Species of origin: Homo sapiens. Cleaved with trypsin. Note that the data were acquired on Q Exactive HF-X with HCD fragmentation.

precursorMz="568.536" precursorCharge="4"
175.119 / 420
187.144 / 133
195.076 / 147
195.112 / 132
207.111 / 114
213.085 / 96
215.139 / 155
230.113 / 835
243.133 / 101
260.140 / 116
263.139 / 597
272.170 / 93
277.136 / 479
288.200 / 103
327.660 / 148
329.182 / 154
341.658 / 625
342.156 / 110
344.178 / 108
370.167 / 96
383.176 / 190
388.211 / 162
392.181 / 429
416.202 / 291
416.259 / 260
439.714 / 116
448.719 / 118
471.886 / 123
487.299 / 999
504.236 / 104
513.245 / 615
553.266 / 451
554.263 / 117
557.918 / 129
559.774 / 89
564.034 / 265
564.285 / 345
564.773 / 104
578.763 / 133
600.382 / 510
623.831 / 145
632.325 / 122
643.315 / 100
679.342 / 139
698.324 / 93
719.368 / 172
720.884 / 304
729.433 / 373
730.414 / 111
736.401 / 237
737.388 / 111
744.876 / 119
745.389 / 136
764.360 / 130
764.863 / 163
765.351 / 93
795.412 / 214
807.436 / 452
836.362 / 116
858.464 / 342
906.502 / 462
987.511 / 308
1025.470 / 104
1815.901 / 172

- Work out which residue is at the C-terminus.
  Arginine (R).

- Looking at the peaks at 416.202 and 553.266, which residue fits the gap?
  The interval measures 137.064 and matches histidine (H), residue mass 137.059.

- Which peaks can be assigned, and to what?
  175.119 → y1 +R
288.200 → y2 +L
416.259 → y3 +Q
487.299 → y4 +A
600.382 → y5 +I
729.433 → y6 +E
858.464 → y7 +E
987.511 → y8 +E
623.831 → y10^2+ +MK
744.876 → y12^2+ +LE
795.412 → y13^2+ +T
416.202 → b3 +RQM
553.266 → b4 +H
277.136 → b4^2+
341.658 → b5^2+ +E
392.181 → b6^2+ +T
448.719 → b7^2+ +L
1025.470 → b8 +E
513.245 → b8^2+
578.763 → b9^2+ +M
471.886 → b11^3+ +KE
836.362 → b13^2+ +EE
557.918 → b13^3+
679.342 → y11-H2O^2+
765.351 → b6-H2O
383.176 → b6-H2O^2+
439.714 → b7-H2O^2+
504.236 → b8-H2O^2+
698.324 → b11-H2O^2+
388.211 → a3
564.034 → p-H2O^4+
564.285 → p-NH3^4+
187.144 → internal-TL-CO
215.139 → internal-TL
243.133 → internal-LE
260.140 → internal-MK
344.178 → internal-ETL

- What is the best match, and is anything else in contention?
    RQMHETLEMKEEEIAQLR (99%)
Likely co-fragmented peptide: TQVAGGQLSFK, 2+, precursor 568.31. Ions: b2 230.113, b3 329.182, y7 736.401, y8 807.436, y9 906.502